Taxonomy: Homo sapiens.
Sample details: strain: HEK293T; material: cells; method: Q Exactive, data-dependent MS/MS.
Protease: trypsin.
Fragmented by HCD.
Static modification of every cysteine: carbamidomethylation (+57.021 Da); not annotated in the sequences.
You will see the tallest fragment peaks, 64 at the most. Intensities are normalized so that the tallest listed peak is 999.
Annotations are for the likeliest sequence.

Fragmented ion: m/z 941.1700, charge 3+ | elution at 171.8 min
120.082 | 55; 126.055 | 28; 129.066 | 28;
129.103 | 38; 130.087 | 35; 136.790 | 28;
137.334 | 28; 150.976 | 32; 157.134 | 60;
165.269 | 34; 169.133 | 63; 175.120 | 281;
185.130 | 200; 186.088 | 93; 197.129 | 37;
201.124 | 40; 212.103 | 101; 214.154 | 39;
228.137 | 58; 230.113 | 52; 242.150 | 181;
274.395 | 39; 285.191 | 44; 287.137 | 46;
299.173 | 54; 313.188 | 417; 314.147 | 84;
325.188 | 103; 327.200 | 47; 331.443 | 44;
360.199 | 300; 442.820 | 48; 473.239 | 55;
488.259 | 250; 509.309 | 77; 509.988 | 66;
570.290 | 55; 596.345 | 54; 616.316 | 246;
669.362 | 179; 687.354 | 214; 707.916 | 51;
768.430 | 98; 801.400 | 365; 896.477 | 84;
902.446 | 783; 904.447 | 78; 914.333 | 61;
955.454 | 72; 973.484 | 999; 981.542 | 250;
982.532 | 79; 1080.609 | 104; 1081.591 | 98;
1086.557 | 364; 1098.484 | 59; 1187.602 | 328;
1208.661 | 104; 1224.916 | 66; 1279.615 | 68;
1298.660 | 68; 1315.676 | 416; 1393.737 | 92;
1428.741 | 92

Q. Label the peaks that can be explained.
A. 973.484: y9 | 902.446: y8 | 313.188: b3 | 1315.676: y12 | 801.400: y7 | 1086.557: y10 | 1187.602: y11 | 360.199: y3 | 175.120: y1 | 981.542: b10 | 488.259: y4 | 616.316: y5 | 687.354: y6 | 185.130: b2 | 242.150: internal-QI | 1208.661: b12 | 1080.609: b11 | 325.188: internal-QPV | 212.103: internal-TQ-H2O | 186.088: internal-QG | 1393.737: b14 | 314.147: internal-QGQ | 509.309: b5 | 1298.660: y12-NH3 | 169.133: internal-PV-CO | 157.134: a2 | 228.137: internal-QV | 570.290: internal-PVSGTQ | 299.173: internal-GQI | 596.345: b6 | 230.113: internal-TQ | 287.137: internal-GTQ | 285.191: a3 | 214.154: internal-QI-CO | 197.129: internal-PV

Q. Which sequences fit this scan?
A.
  LAQPVSGTQVVQGQIQTLATNAQQGQR (99%)

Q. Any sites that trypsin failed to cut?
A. Count: 0.